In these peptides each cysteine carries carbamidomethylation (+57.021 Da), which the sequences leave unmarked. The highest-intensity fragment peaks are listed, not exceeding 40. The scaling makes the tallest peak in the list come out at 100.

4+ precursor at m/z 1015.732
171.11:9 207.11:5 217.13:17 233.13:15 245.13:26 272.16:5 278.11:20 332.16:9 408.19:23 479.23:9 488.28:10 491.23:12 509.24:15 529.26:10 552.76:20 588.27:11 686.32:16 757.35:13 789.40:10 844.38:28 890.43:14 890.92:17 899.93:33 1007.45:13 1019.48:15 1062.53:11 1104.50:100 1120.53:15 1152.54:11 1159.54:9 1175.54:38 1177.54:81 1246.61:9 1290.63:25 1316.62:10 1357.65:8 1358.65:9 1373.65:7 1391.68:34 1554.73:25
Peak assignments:
m/z 1104.50: y10
m/z 1175.54: y11
m/z 844.38: y8
m/z 1554.73: y29++
m/z 552.76: y10++
m/z 278.11: int. YN
m/z 686.32: y6
m/z 1007.45: y9
m/z 757.35: y7
m/z 588.27: y11++
m/z 1152.54: b11
m/z 789.40: b8
m/z 1159.54: y22++
m/z 332.16: int. APY
m/z 1246.61: b24-NH3++
m/z 171.11: b2
m/z 272.16: a3
Peptide call: IGETGLAFYEAYNPTDRPVAGQASYNVAPYSAGGYFDK
Estimated confidence: good
Also possible: none close
Modifications: none
Elemental formula: C185H263N45O59
Explained intensity: 45%
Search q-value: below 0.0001
From protein: Cytochrome c oxidase assembly protein CtaG (ctaG, Q5LNX9)
Organism: Ruegeria pomeroyi
Observed mass: 4058.899 Da
Stretches of unproven order: I1-G2, E3-F8, E10-A11, Y12-D16, R17-V27, G33-K38

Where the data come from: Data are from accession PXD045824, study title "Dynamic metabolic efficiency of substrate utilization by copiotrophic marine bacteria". Organisms in this study: Alteromonas macleodii and Ruegeria pomeroyi DSS-3. Experimental condition: strain: DSS-3; material: cells; medium: acetate. Proteins were cut into peptides with trypsin. Recorded on Orbitrap Fusion.